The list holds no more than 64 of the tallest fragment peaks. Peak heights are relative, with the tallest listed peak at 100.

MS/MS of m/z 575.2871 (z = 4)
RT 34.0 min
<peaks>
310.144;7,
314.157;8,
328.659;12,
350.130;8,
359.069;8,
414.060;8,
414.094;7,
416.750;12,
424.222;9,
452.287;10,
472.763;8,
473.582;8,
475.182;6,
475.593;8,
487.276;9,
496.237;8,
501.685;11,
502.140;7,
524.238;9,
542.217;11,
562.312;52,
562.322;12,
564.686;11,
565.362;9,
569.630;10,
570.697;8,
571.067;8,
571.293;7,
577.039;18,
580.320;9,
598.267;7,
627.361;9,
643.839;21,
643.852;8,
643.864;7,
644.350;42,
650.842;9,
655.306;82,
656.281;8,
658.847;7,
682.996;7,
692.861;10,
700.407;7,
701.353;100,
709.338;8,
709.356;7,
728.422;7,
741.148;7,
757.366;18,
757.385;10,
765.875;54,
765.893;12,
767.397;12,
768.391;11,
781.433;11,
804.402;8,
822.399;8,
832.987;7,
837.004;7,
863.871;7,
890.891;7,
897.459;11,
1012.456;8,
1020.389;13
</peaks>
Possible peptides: {"STHSELLEDYYQSGRMLLR": "90%"}
Mods: none; Formula: C99H156N28O33S; Calculated mass: 2297.1110 Da; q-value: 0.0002; Measured neutral mass: 2297.119 Da
Fragment matches: 416.75 is y(7)^2 | 542.22 is b(5) | 562.31 is y(9)^2 | 643.84 is y(10)^2 | 655.31 is b(6) | 701.35 is y(11)^2 | 728.42 is y(6)-17 | 757.37 is y(12)-17^2 | 765.88 is y(12)^2 | 768.39 is b(7) | 822.40 is y(13)^2 | 1012.46 is b(9)

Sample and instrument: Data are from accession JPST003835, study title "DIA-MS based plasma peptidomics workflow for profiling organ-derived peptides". Sample origin: Mus musculus. Conditions of this sample: material: liver; extract: endogenous peptide extract. Protease digestion: not performed. The experiment used timsTOF HT as its mass spectrometer.